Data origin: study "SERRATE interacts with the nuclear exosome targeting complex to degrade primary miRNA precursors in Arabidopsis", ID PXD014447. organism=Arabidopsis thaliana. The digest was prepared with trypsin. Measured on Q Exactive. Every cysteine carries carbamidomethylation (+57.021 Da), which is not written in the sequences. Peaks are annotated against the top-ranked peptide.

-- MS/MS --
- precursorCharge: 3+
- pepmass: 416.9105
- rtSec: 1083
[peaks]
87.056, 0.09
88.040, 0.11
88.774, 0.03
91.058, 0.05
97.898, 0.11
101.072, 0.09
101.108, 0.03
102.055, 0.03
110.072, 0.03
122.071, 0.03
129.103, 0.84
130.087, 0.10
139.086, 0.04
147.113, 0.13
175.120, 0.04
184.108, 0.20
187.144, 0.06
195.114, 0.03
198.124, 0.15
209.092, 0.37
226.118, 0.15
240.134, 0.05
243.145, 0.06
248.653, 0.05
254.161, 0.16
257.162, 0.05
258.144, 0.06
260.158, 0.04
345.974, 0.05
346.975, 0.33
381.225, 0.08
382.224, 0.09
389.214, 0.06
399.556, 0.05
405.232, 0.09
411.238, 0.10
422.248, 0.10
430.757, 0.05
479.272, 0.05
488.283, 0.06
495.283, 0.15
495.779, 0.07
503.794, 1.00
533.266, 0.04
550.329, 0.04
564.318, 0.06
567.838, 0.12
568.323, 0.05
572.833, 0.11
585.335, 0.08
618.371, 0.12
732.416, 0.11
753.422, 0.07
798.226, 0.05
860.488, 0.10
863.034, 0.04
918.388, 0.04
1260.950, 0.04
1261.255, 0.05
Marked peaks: 147.113 [y1] | 389.214 [y3] | 195.114 [y3^2] | 488.283 [y4] | 585.335 [y5] | 753.422 [y7] | 503.794 [y9^2] | 567.838 [y10^2] | 243.145 [b2] | 248.653 [b4^2] | 381.225 [b7^2] | 430.757 [b8^2] | 129.103 [y1-H2O] | 130.087 [y1-NH3] | 257.162 [y2-H2O] | 258.144 [y2-NH3] | 495.283 [y9-NH3^2] | 226.118 [b2-NH3] | 479.272 [b4-NH3] | 422.248 [b8-NH3^2] | 87.056 [a1] | 411.238 [p-NH3^3] | 618.371 [internal PRPAPV] | 101.072 [imm Q] | 101.108 [imm K]
Top hit: NKPRPAPVNQK
Confidence: firm, 99%
Modified residues: none; Formula: C54H93N19O15; Matched intensity: 56%; Bond coverage: 7 of 10; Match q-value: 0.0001